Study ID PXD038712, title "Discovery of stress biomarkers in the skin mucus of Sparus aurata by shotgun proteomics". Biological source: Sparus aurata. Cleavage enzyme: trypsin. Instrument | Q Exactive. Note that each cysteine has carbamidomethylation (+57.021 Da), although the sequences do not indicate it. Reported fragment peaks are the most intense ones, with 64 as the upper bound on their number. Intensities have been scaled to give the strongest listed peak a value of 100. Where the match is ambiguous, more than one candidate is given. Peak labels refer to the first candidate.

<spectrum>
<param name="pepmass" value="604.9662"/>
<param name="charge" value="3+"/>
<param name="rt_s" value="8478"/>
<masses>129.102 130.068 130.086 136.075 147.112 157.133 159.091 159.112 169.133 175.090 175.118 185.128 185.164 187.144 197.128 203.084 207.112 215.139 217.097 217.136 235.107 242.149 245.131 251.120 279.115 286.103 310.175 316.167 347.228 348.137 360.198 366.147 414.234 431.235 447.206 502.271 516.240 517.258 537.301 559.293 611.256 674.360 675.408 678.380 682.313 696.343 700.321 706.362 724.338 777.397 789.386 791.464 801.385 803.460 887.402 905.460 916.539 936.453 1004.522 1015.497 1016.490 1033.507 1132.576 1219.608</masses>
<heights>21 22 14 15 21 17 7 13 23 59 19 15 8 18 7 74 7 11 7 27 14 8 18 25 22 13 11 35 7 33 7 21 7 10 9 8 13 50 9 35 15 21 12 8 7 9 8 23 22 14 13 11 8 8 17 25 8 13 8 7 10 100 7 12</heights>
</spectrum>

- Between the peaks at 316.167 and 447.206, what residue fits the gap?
  The residue matching the gap of 131.039 is methionine (M), residue mass 131.040.

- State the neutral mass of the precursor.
  Result 1811.877 Da; calc: (m/z − 1.00728) × 3.

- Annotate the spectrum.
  {"y1": 147.112, "y2": 310.175, "y4": 537.301, "y5": 674.360, "y6": 789.386, "y7": 936.453, "y8": 1033.507, "y8²⁺": 517.258, "y9": 1132.576, "y10": 1219.608, "b2": 203.084, "b3": 316.167, "b4": 447.206, "y1-H2O": 129.102, "y1-NH3": 130.086, "y8-H2O": 1015.497, "a2": 175.090, "internal-AI-CO": 157.133, "internal-VP-CO": 169.133, "internal-AI": 185.128, "internal-VP": 197.128, "internal-FS-CO": 207.112, "internal-FS-H2O": 217.097, "internal-IM-CO": 217.136, "internal-FS": 235.107, "internal-IM": 245.131, "internal-MF-CO": 251.120, "internal-MF": 279.115, "internal-MFS-H2O": 348.137, "internal-MFS": 366.147, "internal-PFDHN": 611.256, "internal-PFDHNL": 724.338, "Imm-Y": 136.075}

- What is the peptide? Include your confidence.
  MAIMFSVPFDHNLYK (confidence 0.99)

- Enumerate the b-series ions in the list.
  b2, b3 and b4.

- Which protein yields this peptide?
  Bryoporin-like (LOC115574957, A0A671XS76), residues 91 to 105.

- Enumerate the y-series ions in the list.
  y1, y2, y4, y5, y6, y7, y8, y9 and y10.